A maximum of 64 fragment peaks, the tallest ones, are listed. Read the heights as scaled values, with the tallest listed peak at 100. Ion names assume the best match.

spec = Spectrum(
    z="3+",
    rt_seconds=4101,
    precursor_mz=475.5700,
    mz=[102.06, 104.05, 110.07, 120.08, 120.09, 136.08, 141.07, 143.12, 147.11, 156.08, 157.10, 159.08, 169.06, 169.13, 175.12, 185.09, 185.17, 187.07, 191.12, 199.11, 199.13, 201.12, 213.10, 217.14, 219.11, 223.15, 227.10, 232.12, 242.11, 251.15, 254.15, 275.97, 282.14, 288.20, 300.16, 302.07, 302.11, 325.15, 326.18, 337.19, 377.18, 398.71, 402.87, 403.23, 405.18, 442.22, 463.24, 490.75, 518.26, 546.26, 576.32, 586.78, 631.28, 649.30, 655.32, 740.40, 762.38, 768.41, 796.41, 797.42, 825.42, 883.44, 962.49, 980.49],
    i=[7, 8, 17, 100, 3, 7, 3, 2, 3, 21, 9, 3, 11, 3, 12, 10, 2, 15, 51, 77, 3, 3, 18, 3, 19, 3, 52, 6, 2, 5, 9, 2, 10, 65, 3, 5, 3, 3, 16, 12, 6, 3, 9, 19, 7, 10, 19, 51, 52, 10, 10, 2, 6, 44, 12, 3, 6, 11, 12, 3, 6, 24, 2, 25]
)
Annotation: 156.08 (y1+ +H); 213.10 (y2+ +G); 326.18 (y3+ +I); 463.24 (y4+ +H); 232.12 (y4++); 576.32 (y5+ +L); 796.41 (y7+ +GY); 398.71 (y7++); 883.44 (y8+ +S); 442.22 (y8++); 980.49 (y9+ +P); 490.75 (y9++); 402.87 (y11+++ +PE); 219.11 (b2+ +FA); 962.49 (y9-H2O+); 546.26 (y10-H2O++); 191.12 (a2+); 157.10 (int. PS-CO); 185.09 (int. PS); 199.11 (int. PE-CO); 223.15 (int. LH-CO); 227.10 (int. PE); 242.11 (int. PSG); 251.15 (int. LH); 405.18 (int. PSGY); 518.26 (int. PSGYL); 655.32 (int. PSGYLH); 102.06 (E immonium); 110.07 (H immonium); 120.08 (F immonium); 136.08 (Y immonium)
Ranked matches:
1. FAPEPSGYLHIGH - 99%
PTMs: none
Matched intensity: 70%
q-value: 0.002
Precursor neutral mass: 1423.688 Da
Specificity: one end was not made by the enzyme

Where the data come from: The sample was sourced from Arabidopsis thaliana. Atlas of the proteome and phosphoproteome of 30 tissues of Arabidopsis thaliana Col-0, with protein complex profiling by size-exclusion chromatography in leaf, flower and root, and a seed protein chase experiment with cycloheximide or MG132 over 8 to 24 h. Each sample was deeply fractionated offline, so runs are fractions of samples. Proteolysis: trypsin. Spectra were recorded on Q Exactive HF using HCD fragmentation.